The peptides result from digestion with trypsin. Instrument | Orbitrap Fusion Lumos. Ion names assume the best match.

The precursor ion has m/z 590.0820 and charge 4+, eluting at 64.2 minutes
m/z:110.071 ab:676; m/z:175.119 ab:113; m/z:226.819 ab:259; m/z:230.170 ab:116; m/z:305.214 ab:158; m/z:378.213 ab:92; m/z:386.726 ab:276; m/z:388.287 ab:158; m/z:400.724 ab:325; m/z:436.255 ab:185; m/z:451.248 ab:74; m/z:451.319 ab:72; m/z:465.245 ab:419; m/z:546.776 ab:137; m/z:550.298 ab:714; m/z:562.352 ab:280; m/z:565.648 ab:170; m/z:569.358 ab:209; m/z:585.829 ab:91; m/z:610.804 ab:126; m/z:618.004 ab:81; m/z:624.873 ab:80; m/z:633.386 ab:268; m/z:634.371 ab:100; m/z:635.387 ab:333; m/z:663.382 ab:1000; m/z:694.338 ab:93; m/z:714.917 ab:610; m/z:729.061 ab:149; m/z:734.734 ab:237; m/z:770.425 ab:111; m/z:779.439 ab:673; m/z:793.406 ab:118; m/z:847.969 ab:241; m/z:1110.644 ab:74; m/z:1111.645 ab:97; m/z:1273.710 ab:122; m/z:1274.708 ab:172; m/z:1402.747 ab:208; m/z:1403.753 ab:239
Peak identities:
  175.119 y1 +R
  634.371 y5
  569.358 y7++ +AK(+304.21)
  633.386 y8++ +Q
  714.917 y9++ +Y
  779.439 y10++ +E
  847.969 y11++ +H
  565.648 y11+++
  436.255 b1 +(+304.21)-M
  550.298 b2 +N
  663.382 b3 +L
  400.724 b4++ +H
  465.245 b5++ +E
  546.776 b6++ +Y
  610.804 b7++ +Q
  618.004 b10+++ +AK(+304.21)Q
  624.873 y8-NH3++
  635.387 a3
  585.829 p-NH3++++
  110.071 imm. H
  305.214 tag ion
Interpretation: (+304.21)-MNLHEYQAK(+304.21)QLFAR (very strong, 99%)
Modified residues: a TMTpro tag on the N-terminus and a TMTpro tag on K9 | Theoretical neutral mass: 2356.2971 Da | Precursor error: +0.8 ppm | Explained intensity: 69% | Bond coverage: 10 of 13 | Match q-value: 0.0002 | Precursor neutral mass: 2356.299 Da | Order not shown by the fragments: A8-K9, L11-A13